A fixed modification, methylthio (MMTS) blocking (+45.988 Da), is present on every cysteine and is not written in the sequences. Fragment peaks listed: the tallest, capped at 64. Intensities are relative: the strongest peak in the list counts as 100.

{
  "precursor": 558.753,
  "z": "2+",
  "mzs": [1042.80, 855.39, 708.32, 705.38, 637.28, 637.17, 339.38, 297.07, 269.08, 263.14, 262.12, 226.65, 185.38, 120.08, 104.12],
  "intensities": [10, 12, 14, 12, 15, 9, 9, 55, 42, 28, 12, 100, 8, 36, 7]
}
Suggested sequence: FNFACLEAR - strong
Modified residues: only the fixed ones
Elemental formula: C49H73N13O13S2
Calculated monoisotopic mass: 1115.4892 Da
From protein: Malonyl-CoA-acyl carrier protein transacylase, mitochondrial (MCAT, Q8IVS2)
Position in protein: 204-212
Protein's organism: Homo sapiens
Observed mass: 1115.491 Da
Order not shown by the fragments: F1-N2, C5-R9
Peak identities:
120.08  Imm-F
262.12  b2
637.28  y5
708.32  y6
855.39  y7

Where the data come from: The sample originates from Homo sapiens. The study introduces a peroxisome-targeted 3XHA epitope tag (PEROXO-Tag) and an anti-HA immunoprecipitation workflow for rapid isolation of peroxisomes from HEK293T cells, characterised by proteomics. Conditions of this sample: strain: HEK293T; material: whole-cell lysate; extract: none (whole-cell digest); pool: Control-PEROXO and HA-PEROXO cells combined, high pH fractionated. The protease used was trypsin. Measurements were performed with Q Exactive HF-X as the instrument.